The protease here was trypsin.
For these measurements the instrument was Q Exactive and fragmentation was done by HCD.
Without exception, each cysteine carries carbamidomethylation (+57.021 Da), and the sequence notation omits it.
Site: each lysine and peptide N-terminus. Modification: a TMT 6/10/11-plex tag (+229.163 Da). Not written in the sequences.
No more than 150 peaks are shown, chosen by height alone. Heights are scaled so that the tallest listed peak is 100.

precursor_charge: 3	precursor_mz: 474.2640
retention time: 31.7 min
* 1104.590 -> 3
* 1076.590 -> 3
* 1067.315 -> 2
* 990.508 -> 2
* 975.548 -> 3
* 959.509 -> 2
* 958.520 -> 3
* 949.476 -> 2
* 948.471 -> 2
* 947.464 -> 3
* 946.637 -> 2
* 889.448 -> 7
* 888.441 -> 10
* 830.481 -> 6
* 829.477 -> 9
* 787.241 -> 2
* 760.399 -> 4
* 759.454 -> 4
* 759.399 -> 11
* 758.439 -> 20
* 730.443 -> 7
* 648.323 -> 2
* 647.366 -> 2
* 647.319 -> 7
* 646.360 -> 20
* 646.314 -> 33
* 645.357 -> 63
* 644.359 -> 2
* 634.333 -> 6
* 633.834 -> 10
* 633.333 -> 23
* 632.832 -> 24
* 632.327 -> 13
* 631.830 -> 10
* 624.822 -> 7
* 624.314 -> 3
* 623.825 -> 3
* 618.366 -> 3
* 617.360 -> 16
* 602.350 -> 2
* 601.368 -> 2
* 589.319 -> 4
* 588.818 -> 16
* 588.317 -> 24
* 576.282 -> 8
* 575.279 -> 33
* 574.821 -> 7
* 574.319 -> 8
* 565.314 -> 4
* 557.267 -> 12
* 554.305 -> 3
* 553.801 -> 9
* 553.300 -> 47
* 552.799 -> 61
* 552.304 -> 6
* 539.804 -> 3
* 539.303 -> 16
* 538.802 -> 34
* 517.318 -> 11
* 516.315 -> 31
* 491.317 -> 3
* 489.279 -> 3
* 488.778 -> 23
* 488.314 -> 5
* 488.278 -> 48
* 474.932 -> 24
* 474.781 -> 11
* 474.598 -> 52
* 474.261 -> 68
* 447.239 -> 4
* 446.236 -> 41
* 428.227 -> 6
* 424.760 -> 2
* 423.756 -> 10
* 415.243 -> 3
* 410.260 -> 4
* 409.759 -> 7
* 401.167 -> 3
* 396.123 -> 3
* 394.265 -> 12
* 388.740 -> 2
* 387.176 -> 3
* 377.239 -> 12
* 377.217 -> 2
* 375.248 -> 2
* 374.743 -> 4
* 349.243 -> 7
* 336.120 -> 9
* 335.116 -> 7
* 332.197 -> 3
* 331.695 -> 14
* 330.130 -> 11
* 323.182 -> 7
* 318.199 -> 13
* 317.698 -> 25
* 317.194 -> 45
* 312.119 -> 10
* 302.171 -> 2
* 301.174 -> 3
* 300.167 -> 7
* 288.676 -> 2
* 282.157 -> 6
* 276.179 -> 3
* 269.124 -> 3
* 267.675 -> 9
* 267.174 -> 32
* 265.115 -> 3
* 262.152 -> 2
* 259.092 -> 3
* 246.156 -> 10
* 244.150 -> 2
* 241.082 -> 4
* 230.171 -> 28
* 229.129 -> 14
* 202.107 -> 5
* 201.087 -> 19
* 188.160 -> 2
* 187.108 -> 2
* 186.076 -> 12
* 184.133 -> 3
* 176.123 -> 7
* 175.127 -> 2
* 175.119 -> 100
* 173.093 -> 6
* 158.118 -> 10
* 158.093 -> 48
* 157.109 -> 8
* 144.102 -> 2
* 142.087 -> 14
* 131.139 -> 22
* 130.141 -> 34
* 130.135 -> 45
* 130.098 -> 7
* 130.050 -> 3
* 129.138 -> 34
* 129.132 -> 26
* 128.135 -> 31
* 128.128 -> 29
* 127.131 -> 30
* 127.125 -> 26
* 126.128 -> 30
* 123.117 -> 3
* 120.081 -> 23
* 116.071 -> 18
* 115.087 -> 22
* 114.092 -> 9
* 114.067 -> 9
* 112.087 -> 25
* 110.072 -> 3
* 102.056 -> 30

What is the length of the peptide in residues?
A total of 10 residues.

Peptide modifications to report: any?
None.

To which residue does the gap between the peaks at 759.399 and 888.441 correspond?
The interval measures 129.042 and matches glutamate (E), residue mass 129.043.

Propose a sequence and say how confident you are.
FRELAEEAAR
Estimated confidence: 0.99

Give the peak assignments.
102.056: E immonium | 112.087: R-NH3 immonium | 120.081: F immonium | 126.128: reporter ion | 127.125: reporter ion | 127.131: reporter ion | 128.128: reporter ion | 128.135: reporter ion | 129.132: reporter ion | 129.138: reporter ion | 130.135: reporter ion | 130.141: reporter ion | 131.139: reporter ion | 157.109: y1-H2O | 158.093: y1-NH3 | 173.093: internal AE-CO | 175.119: y1 | 176.123: y1 iso1 | 201.087: internal AE | 229.129: y2-NH3 | 230.171: cleaved tag | 241.082: internal EE-H2O | 246.156: y2 | 259.092: internal EE | 267.174: b2^2 | 267.675: b2^2 iso1 | 300.167: y3-NH3 | 312.119: internal AEE-H2O | 317.194: y3 | 318.199: y3 iso1 | 323.182: b3-NH3^2 | 330.130: internal AEE | 331.695: b3^2 | 332.197: b3^2 iso1 | 349.243: a1 | 377.239: b1 | 401.167: internal AEEA | 415.243: b5-NH3^2 | 423.756: b5^2 | 428.227: y4-H2O | 446.236: y4 | 447.239: y4 iso1 | 474.261: p^3 | 474.598: p^3 iso1 | 474.932: p^3 iso2 | 488.278: b6^2 | 488.778: b6^2 iso1 | 489.279: b6^2 iso2 | 516.315: b2-NH3 | 517.318: b2-NH3 iso1 | 552.799: b7^2 | 553.300: b7^2 iso1 | 553.801: b7^2 iso2 | 554.305: b7^2 iso3 | 557.267: y5-H2O | 575.279: y5 | 576.282: y5 iso1 | 588.317: b8^2 | 588.818: b8^2 iso1 | 589.319: b8^2 iso2 | 645.357: b3-NH3 | 646.314: y6 | 646.360: b3-NH3 iso1 | 647.319: y6 iso1 | 647.366: b3-NH3 iso2 | 648.323: y6 iso2 | 758.439: b4-NH3 | 759.399: y7 | 760.399: y7 iso1 | 829.477: b5-NH3 | 830.481: b5-NH3 iso1 | 888.441: y8 | 889.448: y8 iso1 | 958.520: b6-NH3 | 975.548: b6 | 1076.590: a7 | 1104.590: b7

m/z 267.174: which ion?
The peak at m/z 267.174 is assigned to b2^2, which represents the first 2 residues (FR), charge 2+.

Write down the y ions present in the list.
y1, y2, y3, y4, y5, y6, y7 and y8.